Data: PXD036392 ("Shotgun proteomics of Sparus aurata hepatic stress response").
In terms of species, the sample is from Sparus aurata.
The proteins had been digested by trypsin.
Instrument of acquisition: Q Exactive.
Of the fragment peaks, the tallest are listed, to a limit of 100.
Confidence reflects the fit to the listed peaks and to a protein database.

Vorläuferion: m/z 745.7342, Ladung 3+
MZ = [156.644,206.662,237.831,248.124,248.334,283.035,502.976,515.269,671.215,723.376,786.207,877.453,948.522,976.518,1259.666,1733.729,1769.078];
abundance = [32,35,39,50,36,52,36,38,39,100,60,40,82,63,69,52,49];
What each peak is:
ion	m/z
y2	248.124
b7	723.376
b9	877.453
a10	948.522
b10	976.518
y11	1259.666
Ranking:
* GRPPLSDPGVPVYRPATLNTQ	60%
* anything else	40%